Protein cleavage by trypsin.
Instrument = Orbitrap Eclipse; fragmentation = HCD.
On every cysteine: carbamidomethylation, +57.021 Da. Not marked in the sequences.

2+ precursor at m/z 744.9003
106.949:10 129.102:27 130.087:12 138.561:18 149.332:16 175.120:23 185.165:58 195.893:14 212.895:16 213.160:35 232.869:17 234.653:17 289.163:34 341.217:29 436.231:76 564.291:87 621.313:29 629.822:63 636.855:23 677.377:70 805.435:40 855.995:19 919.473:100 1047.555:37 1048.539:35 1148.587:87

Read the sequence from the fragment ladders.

The 2+ precursor at m/z 744.9003 corresponds to a neutral mass of 1487.786 Da.

The y-ion series, read from the C-terminus, with a start of 19.018 (water plus a proton):
y1 175.120: +156.102 = R
y2 289.163: +114.043 = N
y3 436.231: +147.068 = F
y4 564.291: +128.060 = Q
y5 677.377: +113.086 = L/I
y6 805.435: +128.058 = Q
y7 919.473: +114.038 = N
y9 1148.587: +229.114 = a gap, perhaps Q + T
Step from the last y ion to MH+: 340.21 = a gap of unknown composition

b series, reading in from the N-terminus, initial value a proton (1.007):
b2 213.160: +212.153 = a gap, perhaps L/I + V
b3 341.217: +128.057 = Q

So far the sequence reads [gap 212.153]Q[gap 229.114]NQLQFNR, with masses in place of the unread parts. L stands for leucine or isoleucine, which have the same mass.

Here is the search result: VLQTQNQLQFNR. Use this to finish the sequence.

Gap 212.153 -> VL (212.152)
Gap 229.114 -> TQ (229.106)
Whole peptide: calculated 1487.784 Da, measured 1487.786.

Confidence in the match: 99%
Identified fragments: 175.12 -> y_1, 185.17 -> a_2, 213.16 -> b_2, 289.16 -> y_2, 341.22 -> b_3, 436.23 -> y_3, 564.29 -> y_4, 629.82 -> y_10-H2O²⁺, 677.38 -> y_5, 805.44 -> y_6, 919.47 -> y_7, 1148.59 -> y_9